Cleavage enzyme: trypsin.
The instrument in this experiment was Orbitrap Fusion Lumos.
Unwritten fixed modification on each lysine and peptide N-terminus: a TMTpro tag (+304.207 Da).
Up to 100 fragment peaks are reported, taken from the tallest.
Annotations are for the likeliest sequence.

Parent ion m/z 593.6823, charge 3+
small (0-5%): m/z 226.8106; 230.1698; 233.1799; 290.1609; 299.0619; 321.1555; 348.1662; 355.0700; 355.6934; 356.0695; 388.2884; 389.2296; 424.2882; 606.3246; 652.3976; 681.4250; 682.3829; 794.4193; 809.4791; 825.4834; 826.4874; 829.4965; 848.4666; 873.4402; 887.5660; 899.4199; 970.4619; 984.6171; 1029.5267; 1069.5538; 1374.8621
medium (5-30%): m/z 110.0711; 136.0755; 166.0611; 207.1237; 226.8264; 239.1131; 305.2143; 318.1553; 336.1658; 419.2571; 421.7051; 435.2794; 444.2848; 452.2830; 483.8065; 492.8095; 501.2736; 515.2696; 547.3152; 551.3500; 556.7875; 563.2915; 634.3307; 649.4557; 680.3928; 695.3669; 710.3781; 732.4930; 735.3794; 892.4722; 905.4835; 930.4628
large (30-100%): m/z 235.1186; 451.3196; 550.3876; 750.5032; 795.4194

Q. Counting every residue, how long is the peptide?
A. It contains 10 residues.

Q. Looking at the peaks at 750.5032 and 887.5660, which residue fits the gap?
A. The residue mass of histidine (H) is 137.0589, which matches the gap of 137.0628.

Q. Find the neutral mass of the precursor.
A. From (m/z − 1.00728) × 3 we get 1778.025 Da.

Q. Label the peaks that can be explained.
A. 451.3196 y1 +K, 550.3876 y2 +V, 649.4557 y3 +V, 750.5032 y4 +T, 887.5660 y5 +H, 444.2848 y5 2+, 984.6171 y6 +P, 492.8095 y6 2+, 452.2830 b1 +F, 551.3500 b2 +V, 680.3928 b3 +E, 795.4194 b4 +D, 892.4722 b5 +P, 1029.5267 b6 +H, 515.2696 b6 2+, 732.4930 y4-H2O, 435.2794 y5-H2O 2+, 483.8065 y6-H2O 2+, 556.7875 b7-H2O 2+, 606.3246 b8-H2O 2+, 424.2882 a1, 652.3976 a3, 207.1237 internal PH-CO, 235.1186 internal PH, 239.1131 internal HT, 318.1553 internal PHT-H2O, 336.1658 internal PHT, 110.0711 imm(H), 305.2143 intact tag

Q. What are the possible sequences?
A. FVEDPHTVVK (99%)
Probably mixed in: NQYYGITAGPAYR [z=3] - 547.3152 b2, 563.2915 y5, 634.3307 y6, 710.3781 b3, 735.3794 y7, 848.4666 y8, 873.4402 b4, 905.4835 y9, 930.4628 b5